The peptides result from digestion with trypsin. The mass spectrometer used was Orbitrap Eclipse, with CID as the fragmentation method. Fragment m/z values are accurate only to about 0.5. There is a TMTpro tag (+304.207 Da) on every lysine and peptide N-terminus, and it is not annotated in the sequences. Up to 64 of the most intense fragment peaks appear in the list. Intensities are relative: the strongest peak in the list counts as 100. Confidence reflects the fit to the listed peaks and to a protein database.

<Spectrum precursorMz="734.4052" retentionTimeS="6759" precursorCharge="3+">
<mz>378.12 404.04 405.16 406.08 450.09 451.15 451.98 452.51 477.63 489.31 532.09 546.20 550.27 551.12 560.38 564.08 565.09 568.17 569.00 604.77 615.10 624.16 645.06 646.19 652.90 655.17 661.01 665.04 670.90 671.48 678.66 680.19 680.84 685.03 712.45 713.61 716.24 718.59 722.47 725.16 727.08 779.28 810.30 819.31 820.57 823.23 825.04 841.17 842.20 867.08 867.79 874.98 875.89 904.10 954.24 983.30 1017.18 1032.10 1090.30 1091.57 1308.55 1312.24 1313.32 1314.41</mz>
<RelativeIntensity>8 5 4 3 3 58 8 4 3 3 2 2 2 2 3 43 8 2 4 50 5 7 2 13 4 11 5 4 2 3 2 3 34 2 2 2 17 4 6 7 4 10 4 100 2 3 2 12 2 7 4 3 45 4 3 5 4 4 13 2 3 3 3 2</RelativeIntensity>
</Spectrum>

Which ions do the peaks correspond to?
451.15 y1, 451.98 y1 iso1, 532.09 b2, 564.08 y2, 565.09 y2 iso1, 624.16 b9 2+, 661.01 b3, 680.84 b10 2+, 713.61 y9 2+, 727.08 y3, 819.31 b12 2+, 823.23 y4-H2O, 841.17 y4, 842.20 y4 iso1, 875.89 b13 2+, 904.10 b6, 954.24 y5

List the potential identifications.
NIEGGEQSQLNYLK (99%)

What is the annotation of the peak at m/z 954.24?
Assignment for m/z 954.24: y5, i.e. the last 5 residues (LNYLK), charge 1+.